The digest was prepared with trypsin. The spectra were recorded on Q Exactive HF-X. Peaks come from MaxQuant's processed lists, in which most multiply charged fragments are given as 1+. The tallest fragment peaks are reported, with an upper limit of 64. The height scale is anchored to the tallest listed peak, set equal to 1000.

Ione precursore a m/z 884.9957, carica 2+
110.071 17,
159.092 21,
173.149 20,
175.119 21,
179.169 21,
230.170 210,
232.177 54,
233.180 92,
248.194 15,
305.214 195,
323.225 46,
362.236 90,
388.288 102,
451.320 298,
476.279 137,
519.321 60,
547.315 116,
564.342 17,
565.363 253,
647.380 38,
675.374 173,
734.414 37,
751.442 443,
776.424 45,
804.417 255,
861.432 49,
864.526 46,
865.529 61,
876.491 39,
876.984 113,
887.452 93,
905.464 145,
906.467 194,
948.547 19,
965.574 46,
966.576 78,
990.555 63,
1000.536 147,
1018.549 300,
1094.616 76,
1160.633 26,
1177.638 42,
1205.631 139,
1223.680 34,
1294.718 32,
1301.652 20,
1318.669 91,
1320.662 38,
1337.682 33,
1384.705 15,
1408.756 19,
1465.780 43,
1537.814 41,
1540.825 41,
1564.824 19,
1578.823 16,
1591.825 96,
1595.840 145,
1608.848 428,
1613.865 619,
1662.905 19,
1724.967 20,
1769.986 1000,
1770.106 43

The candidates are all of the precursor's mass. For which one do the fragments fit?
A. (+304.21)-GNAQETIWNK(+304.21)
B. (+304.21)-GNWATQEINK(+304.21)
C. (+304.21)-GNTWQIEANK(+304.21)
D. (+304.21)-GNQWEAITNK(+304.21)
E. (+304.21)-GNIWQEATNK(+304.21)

Candidate A. b and y ion matches: 14 for A, 5 for B, 5 for C, 5 for D and 5 for E.

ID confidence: 99%
Explained peaks: immonium W at 159.092, tag ion at 305.214, b1 at 362.236, y1 at 451.320, b2 at 476.279, a3 at 519.321, b3 at 547.315, y2 at 565.363, a4 at 647.380, b4 at 675.374, y3-NH3 at 734.414, y3 at 751.442, a5 at 776.424, b5 at 804.417, y4 at 864.526, b6-H2O at 887.452, b6 at 905.464, y5-NH3 at 948.547, y5 at 965.574, a7 at 990.555, b7-H2O at 1000.536, b7 at 1018.549, y6 at 1094.616, b9-NH3 at 1301.652, b9 at 1318.669